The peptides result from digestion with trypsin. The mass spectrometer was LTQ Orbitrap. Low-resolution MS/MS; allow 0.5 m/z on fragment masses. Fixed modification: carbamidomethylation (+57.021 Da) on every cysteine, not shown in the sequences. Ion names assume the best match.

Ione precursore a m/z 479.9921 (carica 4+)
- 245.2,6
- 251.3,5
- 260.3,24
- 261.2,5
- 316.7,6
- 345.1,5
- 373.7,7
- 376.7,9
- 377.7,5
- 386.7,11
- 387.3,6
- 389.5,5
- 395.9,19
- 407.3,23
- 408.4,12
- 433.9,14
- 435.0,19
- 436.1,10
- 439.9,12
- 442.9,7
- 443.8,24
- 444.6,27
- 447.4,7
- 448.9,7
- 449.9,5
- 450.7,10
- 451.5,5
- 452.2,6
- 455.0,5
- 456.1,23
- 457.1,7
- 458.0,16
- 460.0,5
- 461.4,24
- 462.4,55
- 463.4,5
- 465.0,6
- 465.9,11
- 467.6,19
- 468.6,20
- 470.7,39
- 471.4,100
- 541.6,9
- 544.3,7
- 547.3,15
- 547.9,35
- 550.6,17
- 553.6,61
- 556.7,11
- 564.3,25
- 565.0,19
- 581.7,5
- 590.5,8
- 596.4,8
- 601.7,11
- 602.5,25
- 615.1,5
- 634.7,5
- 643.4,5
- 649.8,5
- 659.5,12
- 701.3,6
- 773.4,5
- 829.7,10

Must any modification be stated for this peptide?
Nope.

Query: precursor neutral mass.
1915.939 Da, the result of (m/z minus 1.00728) times 4.

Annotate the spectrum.
553.6: b14+++
444.6: b8++
564.3: y9++
260.3: y2
395.9: b7++
829.7: b14++
376.7: y9+++
251.3: b2
615.1: y10++
643.4: y11++

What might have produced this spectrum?
IHEHDGTPYEHIVEIK [high]

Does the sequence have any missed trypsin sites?
There are none.

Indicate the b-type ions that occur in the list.
b2, b7, b8 and b14.

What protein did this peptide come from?
Transcription initiation factor TFIID subunit 2 (TAF2, P23255), residues 745 to 760.

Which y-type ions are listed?
y2, y9, y10 and y11.